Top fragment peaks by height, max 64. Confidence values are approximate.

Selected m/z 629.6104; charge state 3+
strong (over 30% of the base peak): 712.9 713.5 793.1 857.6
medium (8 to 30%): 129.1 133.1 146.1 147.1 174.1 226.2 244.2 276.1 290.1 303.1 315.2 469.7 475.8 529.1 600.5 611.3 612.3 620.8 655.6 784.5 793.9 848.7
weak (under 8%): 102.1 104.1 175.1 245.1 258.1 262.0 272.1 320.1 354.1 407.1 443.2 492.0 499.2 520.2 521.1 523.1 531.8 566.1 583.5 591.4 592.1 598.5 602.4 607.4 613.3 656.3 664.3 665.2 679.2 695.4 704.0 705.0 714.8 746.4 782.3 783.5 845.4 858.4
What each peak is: {"712.9": "y13++", "793.1": "y14++", "857.6": "y15++", "244.2": "y2", "475.8": "y13+++", "147.1": "y1", "129.1": "y1-H2O", "174.1": "b1", "529.1": "y14+++", "146.1": "a1", "600.5": "y11++", "226.2": "y2-H2O", "315.2": "y3", "303.1": "b2", "655.6": "y12-H2O++", "746.4": "y7", "664.3": "y12++", "520.2": "y10++", "845.4": "y8", "104.1": "immonium M", "492.0": "y9++"}
Shortlist:
  (ac)-MEC(cam)PQC(cam)GHVSSEKAPK 99%
PTMs: acetylation on the N-terminus, carbamidomethylation on C3 and carbamidomethylation on C6
Theoretical neutral mass: 1885.8121 Da
Mass error: -1.4 ppm
Explained intensity: 52%
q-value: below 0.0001
Taxon: Mus musculus
Order taken from the database: S10-K13

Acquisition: The sample was obtained from Mus musculus. Sample conditions: material: foetal testis; time: embryonic day 16.5; genotype: wild type; treatment: benzonase; extract: anti-HA immunoprecipitation. Digestion protease: trypsin. The measurements used Orbitrap Fusion Lumos as the mass spectrometer and HCD for fragmentation. Fragment tolerance: 0.5 m/z.